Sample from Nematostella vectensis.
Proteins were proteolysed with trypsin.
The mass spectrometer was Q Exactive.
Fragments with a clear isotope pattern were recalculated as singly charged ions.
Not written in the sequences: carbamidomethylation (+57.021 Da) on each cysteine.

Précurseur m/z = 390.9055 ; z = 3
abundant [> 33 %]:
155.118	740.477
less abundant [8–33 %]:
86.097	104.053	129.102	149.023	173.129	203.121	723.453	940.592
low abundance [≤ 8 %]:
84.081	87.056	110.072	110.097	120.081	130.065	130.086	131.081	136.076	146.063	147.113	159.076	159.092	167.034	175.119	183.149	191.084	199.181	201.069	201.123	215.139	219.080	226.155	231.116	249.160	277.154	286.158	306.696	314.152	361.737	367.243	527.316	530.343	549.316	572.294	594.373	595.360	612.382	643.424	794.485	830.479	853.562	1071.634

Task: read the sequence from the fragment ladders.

Taking the precursor at m/z 390.9055 with its charge of 3+, we get a neutral mass of 1169.695 Da.

Here is the y series, read from the C-terminus and starting from water plus a proton (19.018):
y1 147.113: +128.095 = K
y 530.343: +383.230 = an open gap
y 643.424: +113.081 = L/I
y 740.477: +97.053 = P
y 853.562: +113.085 = L/I
y 940.592: +87.030 = S
y 1071.634: +131.042 = M
From: last y ion; to: whole peptide (MH+); difference: 99.07 = V

What the steps support is VMSLPL<383.230>K; they leave the rest open. I and L are not distinguished.

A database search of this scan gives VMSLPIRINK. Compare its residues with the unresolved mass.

RIN accounts for the 383.230 gap (calc. 383.228).
Peptide mass: 1169.695 Da (calculated).

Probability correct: 0.99
Assigned peaks: 740.477 -> y6, 173.129 -> SL-CO internal, 86.097 -> imm L/I, 203.121 -> a2, 104.053 -> imm M, 129.102 -> y1-H2O, 940.592 -> y8, 723.453 -> y6-NH3, 853.562 -> y7, 84.081 -> imm K-NH3, 147.113 -> y1, 219.080 -> MS internal, 201.123 -> SL internal, 1071.634 -> y9, 643.424 -> y5, 201.069 -> MS-H2O internal, 130.086 -> y1-NH3, 191.084 -> MS-CO internal, 231.116 -> b2, 367.243 -> PIR internal, 87.056 -> imm N, 594.373 -> PIRIN internal, 530.343 -> y4, 527.316 -> y9-H2O^2, 131.081 -> y2^2